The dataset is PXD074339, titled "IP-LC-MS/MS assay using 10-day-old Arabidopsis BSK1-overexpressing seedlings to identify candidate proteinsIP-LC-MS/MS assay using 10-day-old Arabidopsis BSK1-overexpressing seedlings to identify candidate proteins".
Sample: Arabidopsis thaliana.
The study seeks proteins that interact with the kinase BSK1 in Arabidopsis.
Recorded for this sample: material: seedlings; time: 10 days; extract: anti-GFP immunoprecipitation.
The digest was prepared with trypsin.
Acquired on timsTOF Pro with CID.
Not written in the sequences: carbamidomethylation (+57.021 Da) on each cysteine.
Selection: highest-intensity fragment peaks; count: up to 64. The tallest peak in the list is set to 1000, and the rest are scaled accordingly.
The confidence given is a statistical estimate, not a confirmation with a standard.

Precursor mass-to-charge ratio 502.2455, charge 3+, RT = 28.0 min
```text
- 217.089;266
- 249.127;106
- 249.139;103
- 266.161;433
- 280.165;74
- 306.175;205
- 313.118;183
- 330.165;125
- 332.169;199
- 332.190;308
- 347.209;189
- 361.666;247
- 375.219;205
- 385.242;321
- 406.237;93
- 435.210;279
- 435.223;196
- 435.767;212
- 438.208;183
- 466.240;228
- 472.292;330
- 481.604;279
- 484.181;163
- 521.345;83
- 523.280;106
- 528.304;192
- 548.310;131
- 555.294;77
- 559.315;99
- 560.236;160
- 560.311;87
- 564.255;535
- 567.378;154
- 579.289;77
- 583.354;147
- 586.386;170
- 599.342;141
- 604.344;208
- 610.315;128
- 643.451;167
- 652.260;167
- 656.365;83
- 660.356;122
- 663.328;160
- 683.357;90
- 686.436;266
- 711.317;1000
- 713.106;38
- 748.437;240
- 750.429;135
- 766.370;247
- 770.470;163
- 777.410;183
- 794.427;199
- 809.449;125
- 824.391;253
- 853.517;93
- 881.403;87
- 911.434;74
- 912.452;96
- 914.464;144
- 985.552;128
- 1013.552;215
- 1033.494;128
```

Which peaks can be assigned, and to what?
249.139  b2-NH3
266.161  b2
332.169  b6-H2O 2+
435.210  y3
564.255  y4
663.328  b6-H2O
711.317  y5
794.427  b7
824.391  y6
911.434  y7

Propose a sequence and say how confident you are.
HKQEASLFEEMR, probability 99%

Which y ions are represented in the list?
y3, y4, y5, y6 and y7.

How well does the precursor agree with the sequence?
Error +0.4 ppm vs. calculated m/z 502.2453.